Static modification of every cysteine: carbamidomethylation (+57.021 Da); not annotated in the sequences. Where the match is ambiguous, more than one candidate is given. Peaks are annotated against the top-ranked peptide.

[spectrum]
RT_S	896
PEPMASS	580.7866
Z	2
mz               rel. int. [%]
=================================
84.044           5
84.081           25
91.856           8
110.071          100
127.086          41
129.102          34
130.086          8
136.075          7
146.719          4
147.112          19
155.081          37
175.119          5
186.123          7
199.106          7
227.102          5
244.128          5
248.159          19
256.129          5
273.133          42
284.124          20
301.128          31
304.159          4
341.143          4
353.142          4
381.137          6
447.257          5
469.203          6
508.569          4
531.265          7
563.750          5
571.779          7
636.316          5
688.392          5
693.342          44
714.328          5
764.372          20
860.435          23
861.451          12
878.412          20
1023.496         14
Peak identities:
84.044  immonium Q-17
84.081  immonium K-17
110.071  immonium H
129.102  y1-18
130.086  y1-17
136.075  immonium Y
147.112  y1
186.123  internal GK
244.128  y2-18
273.133  a2
301.128  b2
447.257  y4
571.779  p-18(2+)
688.392  y6
714.328  b6
860.435  y8
1023.496  y9
Peptide call: HYGDLQGKDK
Est. probability: 0.99
Elemental formula: C50H77N15O17
Explained intensity: 54%
Backbone bonds with an ion: 5 of 9
Precursor neutral mass: 1159.559 Da

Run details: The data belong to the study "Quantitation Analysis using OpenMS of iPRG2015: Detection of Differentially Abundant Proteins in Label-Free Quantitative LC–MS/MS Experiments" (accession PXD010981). Species of origin: Saccharomyces cerevisiae. Sample conditions: strain: S288c (ATCC 204508); material: tryptic digest of whole cells with spiked-in protein digests; spike-in mixture: sample 1. The protease used was trypsin. Recorded with HCD fragmentation (instrument: Q Exactive).